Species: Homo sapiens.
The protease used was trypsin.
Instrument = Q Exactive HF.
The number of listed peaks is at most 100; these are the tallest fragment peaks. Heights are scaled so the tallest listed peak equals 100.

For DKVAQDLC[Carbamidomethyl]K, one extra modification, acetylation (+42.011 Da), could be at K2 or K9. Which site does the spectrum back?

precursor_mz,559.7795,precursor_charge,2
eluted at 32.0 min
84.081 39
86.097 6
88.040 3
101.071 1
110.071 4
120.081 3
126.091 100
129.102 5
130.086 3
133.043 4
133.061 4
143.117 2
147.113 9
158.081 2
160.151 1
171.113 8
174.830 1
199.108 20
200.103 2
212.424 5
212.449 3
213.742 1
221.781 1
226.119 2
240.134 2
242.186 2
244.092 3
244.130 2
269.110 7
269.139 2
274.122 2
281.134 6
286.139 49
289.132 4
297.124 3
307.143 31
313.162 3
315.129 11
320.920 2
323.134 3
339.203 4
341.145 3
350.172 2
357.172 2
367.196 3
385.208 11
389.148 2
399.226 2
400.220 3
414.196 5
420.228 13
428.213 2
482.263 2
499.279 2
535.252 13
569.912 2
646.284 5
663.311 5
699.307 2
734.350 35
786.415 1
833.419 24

K2 bears the modification, and the peptide is DK[Acetyl]VAQDLC[Carbamidomethyl]K. Ion evidence (b2 at 286.139, y2 at 307.143 and y6 at 734.350) fits K2, not K9.

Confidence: 99%
Peak annotations: y1 at 147.113, y2 at 307.143, y3 at 420.228, y4 at 535.252, y5 at 663.311, y6 at 734.350, y7 at 833.419, b2 at 286.139, b3 at 385.208, b6^2 at 350.172, y1-H2O at 129.102, y1-NH3 at 130.086, y2-H2O at 289.132, y5-NH3 at 646.284, b2-NH3 at 269.110, b3-H2O at 367.196, a1 at 88.040, int(VA) at 171.113, int(AQ) at 200.103, int(QD) at 244.092, int(LC[Carbamidomethyl]) at 274.122, int(AQD) at 315.129, int(DLC[Carbamidomethyl]) at 389.148, int(VAQD) at 414.196, int(AQDL) at 428.213, K-NH3 immonium at 84.081, L/I immonium at 86.097, Q immonium at 101.071, K(ac)-NH3 immonium at 126.091, C(cam) immonium at 133.043, K(ac) immonium at 143.117